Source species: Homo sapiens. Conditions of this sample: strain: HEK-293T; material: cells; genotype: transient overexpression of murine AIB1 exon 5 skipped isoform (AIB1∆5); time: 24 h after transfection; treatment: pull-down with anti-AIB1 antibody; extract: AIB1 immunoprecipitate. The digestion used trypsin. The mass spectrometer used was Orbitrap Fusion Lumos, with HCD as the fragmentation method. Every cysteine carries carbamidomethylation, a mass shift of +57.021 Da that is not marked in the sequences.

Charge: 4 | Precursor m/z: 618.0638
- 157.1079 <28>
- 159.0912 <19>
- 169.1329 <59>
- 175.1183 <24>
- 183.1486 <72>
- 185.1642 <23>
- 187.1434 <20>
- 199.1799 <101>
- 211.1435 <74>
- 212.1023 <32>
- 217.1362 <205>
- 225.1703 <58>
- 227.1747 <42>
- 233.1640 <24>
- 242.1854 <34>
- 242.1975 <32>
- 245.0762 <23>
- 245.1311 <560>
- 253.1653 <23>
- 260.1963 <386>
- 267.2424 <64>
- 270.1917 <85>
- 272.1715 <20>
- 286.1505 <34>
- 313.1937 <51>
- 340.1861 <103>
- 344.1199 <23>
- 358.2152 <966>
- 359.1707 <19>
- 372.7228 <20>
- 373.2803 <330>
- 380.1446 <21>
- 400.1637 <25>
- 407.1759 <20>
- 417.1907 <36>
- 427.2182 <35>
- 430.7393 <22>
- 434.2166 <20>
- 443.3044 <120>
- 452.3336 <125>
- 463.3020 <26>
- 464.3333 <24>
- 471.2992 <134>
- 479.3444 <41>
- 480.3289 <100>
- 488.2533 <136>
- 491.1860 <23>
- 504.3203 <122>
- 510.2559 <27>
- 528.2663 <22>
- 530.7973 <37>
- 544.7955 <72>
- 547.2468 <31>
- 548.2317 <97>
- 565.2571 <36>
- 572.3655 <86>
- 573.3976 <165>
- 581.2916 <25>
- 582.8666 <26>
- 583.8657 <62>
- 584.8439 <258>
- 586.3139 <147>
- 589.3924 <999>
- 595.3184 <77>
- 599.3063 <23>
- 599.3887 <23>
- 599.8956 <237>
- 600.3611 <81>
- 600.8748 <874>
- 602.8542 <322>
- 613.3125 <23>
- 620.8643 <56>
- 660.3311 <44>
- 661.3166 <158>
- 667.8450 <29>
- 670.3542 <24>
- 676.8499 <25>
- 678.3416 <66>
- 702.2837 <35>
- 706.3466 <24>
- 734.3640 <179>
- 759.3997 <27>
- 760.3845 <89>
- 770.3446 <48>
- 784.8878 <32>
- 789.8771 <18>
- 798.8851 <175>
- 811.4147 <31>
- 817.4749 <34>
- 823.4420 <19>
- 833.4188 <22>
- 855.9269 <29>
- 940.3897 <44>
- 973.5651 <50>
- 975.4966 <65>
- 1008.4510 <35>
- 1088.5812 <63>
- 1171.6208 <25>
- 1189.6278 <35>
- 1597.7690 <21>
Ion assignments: no ion series assigned
Interpretation: unassigned
Measured neutral mass: 2468.226 Da